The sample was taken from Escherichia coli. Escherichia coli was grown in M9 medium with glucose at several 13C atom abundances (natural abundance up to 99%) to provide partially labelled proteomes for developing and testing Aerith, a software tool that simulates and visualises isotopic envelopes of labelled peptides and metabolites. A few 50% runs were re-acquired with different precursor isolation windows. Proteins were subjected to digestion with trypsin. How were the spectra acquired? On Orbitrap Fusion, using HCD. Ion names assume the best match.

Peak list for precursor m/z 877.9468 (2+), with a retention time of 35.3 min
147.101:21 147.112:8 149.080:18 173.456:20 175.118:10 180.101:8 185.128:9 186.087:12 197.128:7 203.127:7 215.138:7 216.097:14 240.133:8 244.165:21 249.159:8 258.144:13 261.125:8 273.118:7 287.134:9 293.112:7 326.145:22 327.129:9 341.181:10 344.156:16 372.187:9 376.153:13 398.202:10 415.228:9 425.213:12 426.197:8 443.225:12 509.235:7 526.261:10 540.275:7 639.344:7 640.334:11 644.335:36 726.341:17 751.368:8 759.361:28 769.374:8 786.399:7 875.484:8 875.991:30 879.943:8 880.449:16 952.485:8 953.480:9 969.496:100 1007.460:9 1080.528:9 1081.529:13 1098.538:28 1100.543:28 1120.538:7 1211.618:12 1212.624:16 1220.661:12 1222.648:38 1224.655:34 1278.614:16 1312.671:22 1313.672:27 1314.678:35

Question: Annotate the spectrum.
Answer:
m/z 147.112: y1 +K
m/z 244.165: y2 +P
m/z 644.335: y6
m/z 759.361: y7 +N(+0.98)
m/z 969.496: y9 +PI
m/z 1098.538: y10 +E
m/z 1211.618: y11 +L
m/z 1312.671: y12 +T
m/z 186.087: b2 +AN
m/z 287.134: b3 +T
m/z 344.156: b4 +G
m/z 443.225: b5 +V
m/z 786.399: b8 +TLE
m/z 540.275: y5-NH3
m/z 1080.528: y10-H2O
m/z 326.145: b4-H2O
m/z 327.129: b4-NH3
m/z 425.213: b5-H2O
m/z 426.197: b5-NH3
m/z 526.261: b6-H2O
m/z 639.344: b7-H2O
m/z 640.334: b7-NH3
m/z 769.374: b8-NH3
m/z 415.228: a5
m/z 197.128: int(TL-H2O)
m/z 215.138: int(TL)
m/z 216.097: int(NT)
m/z 240.133: int(TGV-H2O)
m/z 258.144: int(TGV)
m/z 273.118: int(NTG)
m/z 372.187: int(NTGV)
m/z 1212.624: y11+i
m/z 1313.672: y12+i
m/z 1314.678: y12+2i

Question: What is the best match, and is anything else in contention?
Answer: ANTGVTLEPIN(+0.98)SQNAPK
Confidence: 0.98

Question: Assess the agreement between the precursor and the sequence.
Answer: The mass error is -3.2 ppm, as the calculated m/z is 877.9496.

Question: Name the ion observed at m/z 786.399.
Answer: Assignment for m/z 786.399: b8, i.e. the first 8 residues (ANTGVTLE), charge 1+.

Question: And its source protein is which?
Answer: Glutamate/gamma-aminobutyrate antiporter (gadC, P58229), residues 473 to 489.

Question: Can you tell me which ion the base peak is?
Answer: Peak m/z 969.496 -> y9: the last 9 residues (PINSQNAPK), charge 1+.